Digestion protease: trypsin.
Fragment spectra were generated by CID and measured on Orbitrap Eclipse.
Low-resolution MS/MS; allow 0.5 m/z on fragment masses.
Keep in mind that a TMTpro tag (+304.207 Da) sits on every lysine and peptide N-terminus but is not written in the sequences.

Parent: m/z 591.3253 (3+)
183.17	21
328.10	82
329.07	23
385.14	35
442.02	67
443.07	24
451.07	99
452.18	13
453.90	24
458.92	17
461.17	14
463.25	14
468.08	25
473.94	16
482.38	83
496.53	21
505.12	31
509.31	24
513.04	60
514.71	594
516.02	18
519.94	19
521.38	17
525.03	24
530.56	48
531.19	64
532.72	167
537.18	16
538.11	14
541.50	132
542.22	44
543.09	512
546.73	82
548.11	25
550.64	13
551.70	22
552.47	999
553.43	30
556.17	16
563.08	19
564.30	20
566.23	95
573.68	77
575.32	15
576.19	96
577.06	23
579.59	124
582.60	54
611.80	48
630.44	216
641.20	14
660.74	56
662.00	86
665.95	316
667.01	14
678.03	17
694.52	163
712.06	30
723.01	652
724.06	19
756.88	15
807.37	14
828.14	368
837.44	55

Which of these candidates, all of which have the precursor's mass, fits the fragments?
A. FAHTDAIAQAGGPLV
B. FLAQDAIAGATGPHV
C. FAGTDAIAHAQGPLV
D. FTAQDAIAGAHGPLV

A, peptide FAHTDAIAQAGGPLV. Matching b and y ions: 16 for A, 4 for B, 10 for C and 8 for D.

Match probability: 0.99
Assignments: 328.10 (y3), 385.14 (y4), 442.02 (y5), 513.04 (y6), 660.74 (y14²⁺), 530.56 (b7²⁺), 566.23 (b8²⁺), 630.44 (b9²⁺), 665.95 (b10²⁺), 694.52 (b11²⁺), 723.01 (b12²⁺), 828.14 (b14²⁺), 505.12 (b2-H2O), 443.07 (y5+i)